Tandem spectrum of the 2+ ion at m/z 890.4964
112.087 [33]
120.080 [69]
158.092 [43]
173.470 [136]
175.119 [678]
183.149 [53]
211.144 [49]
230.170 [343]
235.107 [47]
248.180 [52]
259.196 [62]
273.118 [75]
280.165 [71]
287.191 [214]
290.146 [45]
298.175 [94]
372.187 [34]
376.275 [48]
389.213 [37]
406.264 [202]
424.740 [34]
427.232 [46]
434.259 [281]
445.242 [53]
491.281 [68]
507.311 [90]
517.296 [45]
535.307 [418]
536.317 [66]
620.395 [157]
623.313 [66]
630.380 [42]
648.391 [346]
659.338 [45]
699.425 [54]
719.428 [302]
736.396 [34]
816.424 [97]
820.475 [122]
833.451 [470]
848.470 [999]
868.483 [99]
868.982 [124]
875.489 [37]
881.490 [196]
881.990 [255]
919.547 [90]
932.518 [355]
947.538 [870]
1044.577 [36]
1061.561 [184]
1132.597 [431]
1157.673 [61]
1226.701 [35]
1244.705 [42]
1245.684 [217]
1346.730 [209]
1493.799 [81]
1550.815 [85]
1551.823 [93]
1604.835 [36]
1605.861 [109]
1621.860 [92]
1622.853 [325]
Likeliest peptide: [TMT6plex]-GFTIAEVPISFVDR (very high)
Modified residues: a TMT 6/10/11-plex tag on the N-terminus
Error: +0.7 ppm
Share of listed intensity explained: 86%
Bond coverage: 13 of 13
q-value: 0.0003
From protein: Dolichol-phosphate mannosyltransferase subunit 1 (CTHT_0030470, G0S3S5)
Protein's organism: Chaetomium thermophilum
Stretches of unproven order: none
Explained peaks:
y1	175.119
y2	290.146
y3	389.213
y5	623.313
y6	736.396
y7	833.451
y8	932.518
y9	1061.561
y10	1132.597
y11	1245.684
y12	1346.730
y13	1493.799
b1	287.191
b2	434.259
b3	535.307
b4	648.391
b5	719.428
b6	848.470
b7	947.538
b9	1157.673
b10	1244.705
b13	1605.861
y1-NH3	158.092
y2-NH3	273.118
y3-NH3	372.187
y7-NH3	816.424
b3-H2O	517.296
b4-H2O	630.380
b10-H2O	1226.701
a1	259.196
a2	406.264
a3	507.311
a4	620.395
a6	820.475
a7	919.547
precursor-H2O²⁺	881.490
internal-PI-CO	183.149
internal-PI	211.144
internal-SF	235.107
internal-PIS-H2O	280.165
internal-PIS	298.175
internal-PISF	445.242
internal-PISFVD	659.338
Imm-R-NH3	112.087
Imm-F	120.080
intact tag	230.170
precursor-H2O²⁺ iso1	881.990

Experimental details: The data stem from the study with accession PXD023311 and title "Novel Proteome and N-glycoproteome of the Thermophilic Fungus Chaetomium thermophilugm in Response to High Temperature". organism=Thermochaetoides thermophila. The sample: strain: CGMCC 3.17990; material: mycelium; medium: CCM medium; time: 3 days growth; temperature: 30, 50 and 55 °C mixed in one TMT set; fraction: 11. The peptides result from digestion with trypsin. Fragmentation: HCD; instrument: Q Exactive Plus.